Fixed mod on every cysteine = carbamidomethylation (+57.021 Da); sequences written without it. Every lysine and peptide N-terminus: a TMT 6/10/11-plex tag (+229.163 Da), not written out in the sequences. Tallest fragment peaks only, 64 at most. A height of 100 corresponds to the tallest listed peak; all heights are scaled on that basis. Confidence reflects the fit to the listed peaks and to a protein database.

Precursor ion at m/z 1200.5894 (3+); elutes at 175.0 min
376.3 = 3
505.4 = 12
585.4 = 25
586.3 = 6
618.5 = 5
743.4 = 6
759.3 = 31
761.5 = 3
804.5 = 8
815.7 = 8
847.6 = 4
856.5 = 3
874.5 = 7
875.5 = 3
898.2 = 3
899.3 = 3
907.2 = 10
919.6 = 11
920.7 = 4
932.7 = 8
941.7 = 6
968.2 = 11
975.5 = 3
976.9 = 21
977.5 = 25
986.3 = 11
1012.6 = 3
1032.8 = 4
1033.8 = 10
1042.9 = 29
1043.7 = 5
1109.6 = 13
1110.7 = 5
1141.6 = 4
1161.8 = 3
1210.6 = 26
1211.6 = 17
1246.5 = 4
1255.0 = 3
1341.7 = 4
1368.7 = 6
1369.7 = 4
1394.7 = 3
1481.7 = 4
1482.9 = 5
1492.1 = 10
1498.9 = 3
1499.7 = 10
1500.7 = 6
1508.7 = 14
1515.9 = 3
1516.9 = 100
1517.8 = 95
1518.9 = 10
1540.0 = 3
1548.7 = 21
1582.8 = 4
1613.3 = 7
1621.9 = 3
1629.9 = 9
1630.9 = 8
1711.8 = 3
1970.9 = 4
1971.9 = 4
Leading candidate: EPEPPSNETPSSTETSAIPEEEIDWIEK - near certain
Calculated mass: 3598.7456 Da; Precursor mass error: +0.2 ppm; Share of listed intensity explained: 77%; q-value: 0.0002; Precursor neutral mass: 3598.746 Da; Order not fixed by the main ion series: E1-E3, P4-E8, P10-S11, S16-A17, P19-E21
Identified fragments:
376.3 = 3 [y1]
505.4 = 12 [y2]
585.4 = 25 [b3]
586.3 = 6 [b3 iso1]
618.5 = 5 [y3]
743.4 = 6 [?]
759.3 = 31 [y10^2]
761.5 = 3 [b5-H2O]
804.5 = 8 [y4]
815.7 = 8 [y11^2]
847.6 = 4 [b14-H2O^2]
856.5 = 3 [b14^2]
874.5 = 7 [?]
875.5 = 3 [?]
898.2 = 3 [b15-H2O^2]
899.3 = 3 [?]
907.2 = 10 [b15^2]
919.6 = 11 [y5]
920.7 = 4 [y5 iso1]
932.7 = 8 [?]
941.7 = 6 [b16-H2O^2]
968.2 = 11 [?]
975.5 = 3 [?]
976.9 = 21 [b17-H2O^2]
977.5 = 25 [?]
986.3 = 11 [b17^2]
1012.6 = 3 [?]
1032.8 = 4 [y6]
1033.8 = 10 [b18-H2O^2]
1042.9 = 29 [b18^2]
1043.7 = 5 [?]
1109.6 = 13 [b8]
1110.7 = 5 [b8 iso1]
1141.6 = 4 [?]
1161.8 = 3 [y7]
1210.6 = 26 [b9]
1211.6 = 17 [b9 iso1]
1246.5 = 4 [?]
1255.0 = 3 [?]
1341.7 = 4 [?]
1368.7 = 6 [?]
1369.7 = 4 [?]
1394.7 = 3 [b11]
1481.7 = 4 [b12]
1482.9 = 5 [b25-H2O^2]
1492.1 = 10 [b25^2]
1498.9 = 3 [y10-H2O]
1499.7 = 10 [?]
1500.7 = 6 [?]
1508.7 = 14 [y25^2]
1515.9 = 3 [?]
1516.9 = 100 [y10]
1517.8 = 95 [y10 iso1]
1518.9 = 10 [?]
1540.0 = 3 [?]
1548.7 = 21 [?]
1582.8 = 4 [b13]
1613.3 = 7 [?]
1621.9 = 3 [?]
1629.9 = 9 [y11]
1630.9 = 8 [y11 iso1]
1711.8 = 3 [b14]
1970.9 = 4 [b17]
1971.9 = 4 [b17 iso1]

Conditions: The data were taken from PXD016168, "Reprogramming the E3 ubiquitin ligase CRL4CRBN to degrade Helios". Sample species: Homo sapiens. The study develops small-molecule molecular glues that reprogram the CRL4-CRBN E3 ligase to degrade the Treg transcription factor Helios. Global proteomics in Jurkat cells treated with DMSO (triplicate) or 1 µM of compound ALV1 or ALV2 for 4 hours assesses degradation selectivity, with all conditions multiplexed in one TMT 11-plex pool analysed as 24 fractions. Experimental condition: run type: fraction series; strain: Jurkat; material: cells; health: T-cell acute lymphoblastic leukemia cell line; time: 4 hours; tmt channels: vehicle (DMSO) x3, ALV1 1 µM, ALV2 1 µM; fraction: 23. The proteins underwent trypsin digestion. How were the spectra acquired? On Orbitrap Fusion Lumos, using CID. Expect fragment mass errors of up to 0.5 m/z.